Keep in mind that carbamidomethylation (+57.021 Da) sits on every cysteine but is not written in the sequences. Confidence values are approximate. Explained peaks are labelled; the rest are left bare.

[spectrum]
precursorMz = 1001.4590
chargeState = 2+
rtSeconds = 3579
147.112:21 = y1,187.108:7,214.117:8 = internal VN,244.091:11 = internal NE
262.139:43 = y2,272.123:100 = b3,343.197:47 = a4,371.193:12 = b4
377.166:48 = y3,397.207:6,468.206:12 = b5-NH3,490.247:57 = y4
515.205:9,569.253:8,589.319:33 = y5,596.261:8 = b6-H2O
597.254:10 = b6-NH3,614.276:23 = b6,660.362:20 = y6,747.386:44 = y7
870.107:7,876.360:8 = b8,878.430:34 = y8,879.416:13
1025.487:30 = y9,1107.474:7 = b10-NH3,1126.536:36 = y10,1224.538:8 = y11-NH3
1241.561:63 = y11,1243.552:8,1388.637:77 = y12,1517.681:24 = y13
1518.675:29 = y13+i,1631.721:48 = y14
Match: VGDVNEFDTFMSAVIDDK (prob. 99%)
PTMs: none; Chemical formula: C87H132N20O32S; Theoretical neutral mass: 2000.9037 Da; Intensity explained: 94%; Measured neutral mass: 2000.903 Da

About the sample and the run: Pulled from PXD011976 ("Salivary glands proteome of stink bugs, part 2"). The sample was sourced from Nezara viridula. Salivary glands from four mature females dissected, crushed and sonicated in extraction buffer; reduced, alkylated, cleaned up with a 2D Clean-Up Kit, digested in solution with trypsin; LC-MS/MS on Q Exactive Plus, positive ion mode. Recorded for this sample: material: salivary glands; sex and stage: mature female; extract: soluble protein extract, trypsin digest. The digest was prepared with trypsin. The data come from Q Exactive Plus.